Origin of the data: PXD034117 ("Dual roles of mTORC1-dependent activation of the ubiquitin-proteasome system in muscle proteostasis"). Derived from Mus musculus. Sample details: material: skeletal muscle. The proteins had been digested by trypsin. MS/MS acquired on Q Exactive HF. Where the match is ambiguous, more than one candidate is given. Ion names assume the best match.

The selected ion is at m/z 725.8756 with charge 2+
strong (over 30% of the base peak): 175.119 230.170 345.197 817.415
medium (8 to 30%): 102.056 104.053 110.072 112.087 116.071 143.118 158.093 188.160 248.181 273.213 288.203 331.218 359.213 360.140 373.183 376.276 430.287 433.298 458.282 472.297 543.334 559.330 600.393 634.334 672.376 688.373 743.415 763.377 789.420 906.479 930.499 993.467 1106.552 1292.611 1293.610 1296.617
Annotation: 175.119 is y1, 634.334 is y6, 763.377 is y7, 993.467 is y9, 1106.552 is y10, 345.197 is b1, 458.282 is b2, 559.330 is b3, 688.373 is b4, 817.415 is b5, 930.499 is b6, 158.093 is y1-NH3, 373.183 is y4-NH3, 430.287 is a2, 789.420 is a5, 360.140 is TEE internal, 102.056 is imm(E), 104.053 is imm(M), 112.087 is imm(R-NH3), 230.170 is cleaved tag
Hits:
1. (tmt)-DITEEIMSGAR (confidence 99%)
Chemical formula: C57[13C]4H104N15[15N]O22S; Theoretical neutral mass: 1449.7336 Da; Precursor error: +2.1 ppm; Intensity explained: 64%; Bonds covered: 7 of 10; Protein match: Eukaryotic translation initiation factor 4 gamma 1 (Eif4g1, Q6NZJ6); Protein positions: 198-208; Protein's organism: Mus musculus; Measured neutral mass: 1449.737 Da; Stretches of unproven order: M7-A10
Likely also present: (tmt)-EIAEAYLGK(tmt), charge 2, m/z 726.43; its peaks: 376.276 is y1, 433.298 is y2, 472.297 is b2, 543.334 is b3, 672.376 is b4, 743.415 is b5, 906.479 is b6